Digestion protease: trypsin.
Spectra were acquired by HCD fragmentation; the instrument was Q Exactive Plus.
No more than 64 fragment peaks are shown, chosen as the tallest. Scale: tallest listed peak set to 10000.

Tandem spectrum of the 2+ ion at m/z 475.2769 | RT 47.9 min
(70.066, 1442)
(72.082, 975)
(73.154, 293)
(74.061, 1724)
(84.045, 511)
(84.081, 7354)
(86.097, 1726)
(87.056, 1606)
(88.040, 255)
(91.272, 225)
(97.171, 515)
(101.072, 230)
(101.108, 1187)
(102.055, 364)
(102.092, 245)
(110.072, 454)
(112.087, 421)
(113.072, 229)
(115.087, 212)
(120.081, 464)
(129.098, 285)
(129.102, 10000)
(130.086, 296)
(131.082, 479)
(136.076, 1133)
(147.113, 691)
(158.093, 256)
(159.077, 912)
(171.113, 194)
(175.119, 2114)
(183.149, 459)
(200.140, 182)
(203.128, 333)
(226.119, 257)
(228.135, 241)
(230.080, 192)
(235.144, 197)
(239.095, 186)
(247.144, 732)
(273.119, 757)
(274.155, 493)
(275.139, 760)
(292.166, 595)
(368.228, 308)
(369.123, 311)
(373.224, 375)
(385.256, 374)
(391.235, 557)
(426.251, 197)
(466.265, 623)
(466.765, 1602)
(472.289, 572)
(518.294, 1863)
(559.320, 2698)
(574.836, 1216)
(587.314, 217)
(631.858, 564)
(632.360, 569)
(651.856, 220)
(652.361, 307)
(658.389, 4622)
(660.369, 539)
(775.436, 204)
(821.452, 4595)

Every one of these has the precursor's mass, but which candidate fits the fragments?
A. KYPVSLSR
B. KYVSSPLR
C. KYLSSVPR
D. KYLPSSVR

B
Matched b and y ions per candidate: 5 for A, 9 for B, 5 for C and 5 for D.

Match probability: 99%
Fragment matches: 84.081 imm K-NH3; 658.389 y6; 821.452 y7; 559.320 y5; 175.119 y1; 86.097 imm L/I; 466.765 prec-NH3++; 70.066 imm P; 101.108 a1; 136.076 imm Y; 72.082 imm V; 275.139 b2-NH3; 292.166 b2; 472.289 y4; 391.235 b3; 274.155 b2-H2O; 112.087 imm R-NH3; 373.224 b3-H2O; 385.256 y3; 368.228 y3-NH3; 158.093 y1-NH3; 228.135 y4-NH3++; 775.436 b7